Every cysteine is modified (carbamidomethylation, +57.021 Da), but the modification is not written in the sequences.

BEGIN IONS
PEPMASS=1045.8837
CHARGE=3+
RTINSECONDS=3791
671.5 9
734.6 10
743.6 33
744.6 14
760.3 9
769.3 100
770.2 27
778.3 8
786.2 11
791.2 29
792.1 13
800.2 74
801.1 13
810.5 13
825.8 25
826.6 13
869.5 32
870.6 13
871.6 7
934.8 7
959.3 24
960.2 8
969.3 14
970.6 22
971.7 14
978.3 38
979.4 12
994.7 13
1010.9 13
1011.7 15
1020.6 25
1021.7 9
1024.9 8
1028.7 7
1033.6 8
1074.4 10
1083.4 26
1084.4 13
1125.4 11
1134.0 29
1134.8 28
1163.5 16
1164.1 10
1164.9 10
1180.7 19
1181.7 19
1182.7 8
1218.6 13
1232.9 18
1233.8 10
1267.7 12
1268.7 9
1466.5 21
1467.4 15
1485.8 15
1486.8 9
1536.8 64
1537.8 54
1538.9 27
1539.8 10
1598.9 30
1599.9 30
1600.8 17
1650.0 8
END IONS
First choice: GDLSQHATPLPTPAVLPGDSPITPTPEQIGK via the M+1 peak
Est. probability: 55%
Neutral mass: 3134.629 Da (M+1 peak)
What each peak is: 671.5 = y6, 734.6 = b15-H2O++, 743.6 = b15++, 769.3 = y15++, 800.2 = b16++, 810.5 = b8, 825.8 = y16++, 869.5 = y8, 870.6 = y8 13C, 934.8 = b19++, 959.3 = y19++, 970.6 = y9, 971.7 = y9 13C, 978.3 = b20++, 1020.6 = b10, 1021.7 = b10 13C, 1083.4 = b22++, 1134.0 = b23++, 1163.5 = y23++, 1180.7 = y11, 1218.6 = b12, 1232.9 = b25++, 1267.7 = y12, 1268.7 = y12 13C, 1466.5 = b29++, 1485.8 = b15, 1486.8 = b15 13C, 1536.8 = y15, 1537.8 = y15 13C, 1598.9 = b16, 1599.9 = b16 13C, 1650.0 = y16

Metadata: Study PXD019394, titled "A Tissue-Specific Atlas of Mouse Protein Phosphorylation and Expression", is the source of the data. Organism: Mus musculus. Sample conditions: run type: fraction series; material: brain; extract: whole proteome, in-gel tryptic digest; fraction: 7. The peptides result from digestion with trypsin. Recorded with CID fragmentation (instrument: LTQ Orbitrap). Fragments were measured at unit resolution, so match them within 0.5 m/z.